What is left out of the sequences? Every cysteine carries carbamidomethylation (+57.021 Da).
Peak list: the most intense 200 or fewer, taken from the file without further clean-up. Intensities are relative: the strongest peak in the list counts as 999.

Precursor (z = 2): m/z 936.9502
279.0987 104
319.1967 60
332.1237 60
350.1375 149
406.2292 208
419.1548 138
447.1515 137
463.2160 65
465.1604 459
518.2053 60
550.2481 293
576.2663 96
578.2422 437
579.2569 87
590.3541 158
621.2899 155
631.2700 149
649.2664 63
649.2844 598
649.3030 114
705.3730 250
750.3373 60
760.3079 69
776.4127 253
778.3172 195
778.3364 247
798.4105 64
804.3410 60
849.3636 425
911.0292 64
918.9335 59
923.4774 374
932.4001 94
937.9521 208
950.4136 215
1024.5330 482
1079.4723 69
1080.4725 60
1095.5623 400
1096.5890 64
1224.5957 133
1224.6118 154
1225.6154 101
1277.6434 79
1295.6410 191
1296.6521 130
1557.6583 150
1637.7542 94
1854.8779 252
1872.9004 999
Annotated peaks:
| m/z | ion |
|---|---|
| 319.1967 | y_3 |
| 406.2292 | y_4 |
| 590.3541 | y_6 |
| 705.3730 | y_7 |
| 776.4127 | y_8 |
| 923.4774 | y_9 |
| 1024.5330 | y_10 |
| 1095.5623 | y_11 |
| 1224.6118 | y_12 |
| 1295.6410 | y_13 |
| 279.0987 | b_2 |
| 350.1375 | b_3 |
| 465.1604 | b_4 |
| 578.2422 | b_5 |
| 649.2844 | b_6 |
| 778.3172 | b_7 |
| 849.3636 | b_8 |
| 950.4136 | b_9 |
| 1277.6434 | y_13-H2O |
| 332.1237 | b_3-H2O |
| 447.1515 | b_4-H2O |
| 631.2700 | b_6-H2O |
| 760.3079 | b_7-H2O |
| 932.4001 | b_9-H2O |
| 1079.4723 | b_10-H2O |
| 1637.7542 | b_16-H2O |
| 550.2481 | a_5 |
| 621.2899 | a_6 |
| 463.2160 | int. YADL |
| 1080.4725 | b_10-H2O 13C |
| 1225.6154 | y_12 13C |
| 1296.6521 | y_13 13C |
Matches:
#1 N[Deamidated]YADLAEATFADALSTAK (prob. 0.99)
Monoisotopic mass: 1871.8789 Da; Bond coverage: 13 of 17; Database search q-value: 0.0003; Measured neutral mass: 1871.886 Da; Residues the ladder does not order: N1-Y2, A13-L14, T16-K18

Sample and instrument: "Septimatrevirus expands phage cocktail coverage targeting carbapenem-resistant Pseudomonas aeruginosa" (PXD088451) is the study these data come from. Protein cleavage by trypsin. Instrument = timsTOF HT.